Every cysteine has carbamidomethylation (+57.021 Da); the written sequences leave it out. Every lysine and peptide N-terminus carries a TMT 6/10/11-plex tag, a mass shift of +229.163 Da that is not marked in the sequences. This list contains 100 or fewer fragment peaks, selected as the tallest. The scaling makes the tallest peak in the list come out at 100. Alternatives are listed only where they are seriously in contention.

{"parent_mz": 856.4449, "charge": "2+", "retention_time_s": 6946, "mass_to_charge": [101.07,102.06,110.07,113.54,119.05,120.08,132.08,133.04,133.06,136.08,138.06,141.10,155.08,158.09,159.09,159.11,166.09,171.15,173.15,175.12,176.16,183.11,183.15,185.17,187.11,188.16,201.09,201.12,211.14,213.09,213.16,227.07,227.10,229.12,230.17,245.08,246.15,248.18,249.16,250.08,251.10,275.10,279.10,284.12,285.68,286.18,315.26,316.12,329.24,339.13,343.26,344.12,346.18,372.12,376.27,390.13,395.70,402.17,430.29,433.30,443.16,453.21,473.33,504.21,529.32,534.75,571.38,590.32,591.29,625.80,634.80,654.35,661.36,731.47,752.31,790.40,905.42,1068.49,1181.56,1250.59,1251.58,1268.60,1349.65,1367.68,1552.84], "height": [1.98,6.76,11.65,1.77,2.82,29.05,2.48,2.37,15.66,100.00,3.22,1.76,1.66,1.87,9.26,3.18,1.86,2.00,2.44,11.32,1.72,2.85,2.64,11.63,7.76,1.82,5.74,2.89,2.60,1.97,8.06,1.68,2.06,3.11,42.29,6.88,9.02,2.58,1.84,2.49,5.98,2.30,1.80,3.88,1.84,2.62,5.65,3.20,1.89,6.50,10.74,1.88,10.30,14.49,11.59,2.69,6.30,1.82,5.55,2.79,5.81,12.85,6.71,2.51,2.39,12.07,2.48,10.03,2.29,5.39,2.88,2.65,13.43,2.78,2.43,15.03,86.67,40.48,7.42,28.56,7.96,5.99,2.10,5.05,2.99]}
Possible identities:
1. LSCAEDYLSVVLN | confident, 99%
Modified residues: only the fixed ones
Monoisotopic mass: 1710.8701 Da
Precursor mass error: +3.0 ppm
Taxon: Felis catus
Neutral mass: 1710.875 Da
Order taken from the database: none
Peaks accounted for: y1 133.06 | y2 246.15 | b1 343.26 | b2 430.29 | b3 590.32 | b4 661.36 | b5 790.40 | b6 905.42 | b7 1068.49 | b8 1181.56 | b9 1268.60 | b10 1367.68 | y2-NH3 229.12 | b9-H2O 1250.59 | b10-H2O 1349.65 | a1 315.26 | int SV-CO 159.11 | int LS-H2O 183.11 | int VL-CO 185.17 | int SV 187.11 | int AE 201.09 | int LS 201.12 | int VL 213.16 | int ED-H2O 227.07 | int ED 245.08 | int DY-CO 251.10 | int DY 279.10 | int SVV 286.18 | int AED 316.12 | immonium E 102.06 | immonium C(cam) 133.04 | immonium Y 136.08 | cleaved tag 230.17

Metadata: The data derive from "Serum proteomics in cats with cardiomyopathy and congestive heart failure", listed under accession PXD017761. Taxonomy: Felis catus. Sample details: material: serum. The protein sample was treated with trypsin for digestion. The mass spectrometer was Q Exactive.